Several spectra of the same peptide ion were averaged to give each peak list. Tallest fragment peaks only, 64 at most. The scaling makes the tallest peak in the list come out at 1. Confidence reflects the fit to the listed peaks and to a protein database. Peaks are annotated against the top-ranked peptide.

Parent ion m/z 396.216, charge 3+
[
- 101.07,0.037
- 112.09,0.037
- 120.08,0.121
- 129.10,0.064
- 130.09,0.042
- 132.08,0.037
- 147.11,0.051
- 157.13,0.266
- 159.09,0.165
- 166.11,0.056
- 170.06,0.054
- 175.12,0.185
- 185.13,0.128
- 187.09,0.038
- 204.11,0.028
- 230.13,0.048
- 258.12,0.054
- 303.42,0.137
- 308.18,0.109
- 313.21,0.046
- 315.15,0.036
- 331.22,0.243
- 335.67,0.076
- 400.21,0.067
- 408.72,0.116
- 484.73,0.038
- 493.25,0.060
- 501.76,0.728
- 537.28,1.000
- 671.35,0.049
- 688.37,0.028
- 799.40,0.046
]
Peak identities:
m/z 175.12: y1
m/z 331.22: y2
m/z 166.11: y2++
m/z 688.37: y5
m/z 408.72: y6++
m/z 501.76: y7++
m/z 537.28: y8++
m/z 185.13: b2
m/z 313.21: y2-H2O
m/z 671.35: y5-NH3
m/z 799.40: y6-NH3
m/z 400.21: y6-NH3++
m/z 493.25: y7-NH3++
m/z 157.13: a2
m/z 230.13: int(AW-CO)
m/z 258.12: int(AW)
m/z 315.15: int(WQ)
m/z 101.07: Imm-Q
m/z 112.09: Imm-R-NH3
m/z 159.09: Imm-W
Call: IAWQEIDRR
Confidence in the match: 0.99
PTMs: none | Monoisotopic mass: 1185.6255 Da | Source protein: Uncharacterized protein YaiW (yaiW, P77562) | Residues: 101-109 | Taxon: Escherichia coli | Stretches of unproven order: E5-D7

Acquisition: The sample comes from Escherichia coli. The fragmentation method was HCD.